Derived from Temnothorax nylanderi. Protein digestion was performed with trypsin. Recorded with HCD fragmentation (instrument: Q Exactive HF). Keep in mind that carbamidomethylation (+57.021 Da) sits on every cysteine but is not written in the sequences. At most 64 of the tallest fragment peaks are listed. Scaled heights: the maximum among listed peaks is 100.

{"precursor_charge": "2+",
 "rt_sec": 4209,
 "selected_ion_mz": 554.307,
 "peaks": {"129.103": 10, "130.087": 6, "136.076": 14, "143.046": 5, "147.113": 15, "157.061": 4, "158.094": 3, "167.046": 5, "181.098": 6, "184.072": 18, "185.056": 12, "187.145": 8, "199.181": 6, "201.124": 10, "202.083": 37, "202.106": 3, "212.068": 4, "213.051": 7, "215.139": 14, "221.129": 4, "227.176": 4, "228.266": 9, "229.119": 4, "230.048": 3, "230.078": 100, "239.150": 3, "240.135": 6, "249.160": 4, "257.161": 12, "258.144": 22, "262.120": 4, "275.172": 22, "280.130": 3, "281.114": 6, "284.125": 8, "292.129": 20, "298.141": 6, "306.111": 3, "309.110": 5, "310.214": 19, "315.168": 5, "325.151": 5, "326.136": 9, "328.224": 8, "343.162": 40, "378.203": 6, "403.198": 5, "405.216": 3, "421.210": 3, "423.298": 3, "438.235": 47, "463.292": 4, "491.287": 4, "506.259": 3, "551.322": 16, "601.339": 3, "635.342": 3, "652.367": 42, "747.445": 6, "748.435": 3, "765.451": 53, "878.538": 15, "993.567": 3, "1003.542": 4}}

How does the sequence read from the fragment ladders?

Since the precursor at m/z 554.307 has charge 2+, its neutral mass is 1106.599 Da.

From a start of water plus a proton (19.018), the y ions read from the C-terminal end:
y1 147.113: +128.095 = K
y2 275.172: +128.059 = Q
y3 438.235: +163.063 = Y
y4 551.322: +113.087 = L/I
y5 652.367: +101.045 = T
y6 765.451: +113.084 = L/I
y7 878.538: +113.087 = L/I
y8 993.567: +115.029 = D
Final y -> MH+: 114.04 = N

b series (read from the N-terminus; start 1.007, a proton):
b2 230.078: +229.071 = a gap consistent with D + N
b3 343.162: +113.084 = L/I

The matching sequence is NDILTIYQK, which has a calculated mass of 1106.597 Da. The steps do not tell L from I, so the letters chosen there are not shown by the ladders.

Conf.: 0.99
Annotated peaks: 230.078 = b(2) | 765.451 = y(6) | 438.235 = y(3) | 652.367 = y(5) | 343.162 = b(3) | 202.083 = a(2) | 258.144 = y(2)-NH3 | 275.172 = y(2) | 292.129 = internal-YQ | 310.214 = internal-ILT-H2O | 551.322 = y(4) | 878.538 = y(7) | 147.113 = y(1) | 215.139 = internal-LT | 136.076 = Y immonium | 257.161 = y(2)-H2O | 129.103 = y(1)-H2O | 201.124 = internal-DI-CO | 326.136 = b(3)-NH3 | 187.145 = internal-LT-CO | 328.224 = internal-ILT | 213.051 = b(2)-NH3 | 378.203 = internal-TIY | 199.181 = internal-IL-CO | 747.445 = y(6)-H2O | 130.087 = y(1)-NH3 | 315.168 = a(3) | 325.151 = b(3)-H2O | 229.119 = internal-DI | 212.068 = b(2)-H2O | 491.287 = internal-LTIY | 227.176 = internal-IL | 421.210 = y(3)-NH3 | 405.216 = internal-IYQ | 635.342 = y(5)-NH3 | 506.259 = internal-TIYQ | 993.567 = y(8)